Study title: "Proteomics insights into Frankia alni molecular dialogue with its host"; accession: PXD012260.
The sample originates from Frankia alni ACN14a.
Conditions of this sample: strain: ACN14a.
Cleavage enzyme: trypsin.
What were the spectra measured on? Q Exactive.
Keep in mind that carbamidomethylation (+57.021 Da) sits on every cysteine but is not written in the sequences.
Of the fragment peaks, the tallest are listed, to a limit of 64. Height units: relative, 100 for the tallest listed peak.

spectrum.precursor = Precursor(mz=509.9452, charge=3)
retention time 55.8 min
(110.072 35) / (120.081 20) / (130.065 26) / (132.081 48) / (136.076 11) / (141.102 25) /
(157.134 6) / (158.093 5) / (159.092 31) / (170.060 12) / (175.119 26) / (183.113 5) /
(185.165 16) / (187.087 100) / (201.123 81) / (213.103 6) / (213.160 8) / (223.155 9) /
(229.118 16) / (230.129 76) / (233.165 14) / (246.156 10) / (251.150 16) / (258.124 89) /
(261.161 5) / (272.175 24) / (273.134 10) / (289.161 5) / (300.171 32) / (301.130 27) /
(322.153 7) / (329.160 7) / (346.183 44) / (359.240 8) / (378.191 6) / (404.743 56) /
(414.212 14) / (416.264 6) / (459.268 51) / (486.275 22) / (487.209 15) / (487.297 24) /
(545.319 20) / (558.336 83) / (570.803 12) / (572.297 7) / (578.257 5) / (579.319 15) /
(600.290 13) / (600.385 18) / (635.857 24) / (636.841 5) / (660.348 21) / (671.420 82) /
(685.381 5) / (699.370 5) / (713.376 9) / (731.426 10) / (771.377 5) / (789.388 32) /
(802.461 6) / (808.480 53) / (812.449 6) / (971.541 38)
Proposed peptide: AWLWYHLVIGGGR
Match confidence: 99%
Mods: none | Chemical formula: C75H106N20O15 | Monoisotopic mass: 1526.8147 Da | Error: -0.6 ppm | Intensity explained: 62% | Bond coverage: 10 of 12 | From protein: Acetate--CoA ligase (acs, Q0RDF8) | Protein positions: 436-448 | Taxon: Frankia alni
Peak assignments: 110.07 (imm(H)), 136.08 (imm(Y)), 158.09 (y1-NH3), 159.09 (imm(W)), 175.12 (y1), 185.17 (LV-CO internal), 213.16 (LV internal), 223.16 (HL-CO internal), 230.13 (a2), 251.15 (HL internal), 258.12 (b2), 272.18 (WL-CO internal), 273.13 (YH-CO internal), 289.16 (y3), 300.17 (WL internal), 301.13 (YH internal), 329.16 (y4-NH3), 346.18 (y4), 404.74 (y8++), 414.21 (YHL internal), 459.27 (y5), 486.28 (y9++), 487.21 (WYH internal), 558.34 (y6), 570.80 (y10-NH3++), 579.32 (y10++), 600.29 (LWYH internal), 635.86 (y11++), 671.42 (y7), 808.48 (y8), 971.54 (y9)